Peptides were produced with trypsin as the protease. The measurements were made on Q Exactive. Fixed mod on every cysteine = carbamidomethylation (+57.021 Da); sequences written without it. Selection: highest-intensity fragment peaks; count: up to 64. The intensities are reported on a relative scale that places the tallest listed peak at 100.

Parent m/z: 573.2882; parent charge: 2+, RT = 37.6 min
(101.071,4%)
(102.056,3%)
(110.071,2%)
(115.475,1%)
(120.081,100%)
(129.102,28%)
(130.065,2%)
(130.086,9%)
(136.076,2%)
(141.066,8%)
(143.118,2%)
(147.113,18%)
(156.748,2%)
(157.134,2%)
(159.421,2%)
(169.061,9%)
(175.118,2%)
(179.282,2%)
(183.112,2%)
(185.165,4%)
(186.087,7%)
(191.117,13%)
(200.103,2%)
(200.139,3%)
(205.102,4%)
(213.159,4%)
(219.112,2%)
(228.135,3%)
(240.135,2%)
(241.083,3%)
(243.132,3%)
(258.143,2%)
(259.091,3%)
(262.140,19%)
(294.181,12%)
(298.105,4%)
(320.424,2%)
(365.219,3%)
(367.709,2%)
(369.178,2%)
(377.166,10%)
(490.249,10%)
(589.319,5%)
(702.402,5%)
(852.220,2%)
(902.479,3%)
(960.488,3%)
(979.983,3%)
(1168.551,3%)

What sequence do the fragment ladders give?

For precursor m/z 573.2882 and charge 2+: neutral mass 1144.562 Da.

From a start of water plus a proton (19.018), the y ions read from the C-terminal end:
y1 147.113: +128.095 = K
y2 262.140: +115.027 = D
y3 377.166: +115.026 = D
y4 490.249: +113.083 = L/I
y5 589.319: +99.070 = V
y6 702.402: +113.083 = L/I
y8 960.488: +258.086 = a mass that would fit E + E
Step from the final y ion to the whole peptide (MH+): 185.08 = maybe A + N, or G + Q; order not shown

These singly charged ions give only part of the sequence: [gap 185.08][gap 258.086]LVLDDK. Each L may be isoleucine.

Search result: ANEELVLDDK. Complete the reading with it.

185.08 Da is AN, whose residues add up to 185.080.
258.086 Da is EE, whose residues add up to 258.085.
The whole peptide comes to 1144.561 Da, against 1144.562 measured.

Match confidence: 99%
Labelled peaks: 102.056: imm(E), 129.102: y1-H2O, 130.086: y1-NH3, 147.113: y1, 169.061: b2-NH3, 186.087: b2, 262.140: y2, 298.105: b3-NH3, 377.166: y3, 490.249: y4, 589.319: y5, 702.402: y6, 960.488: y8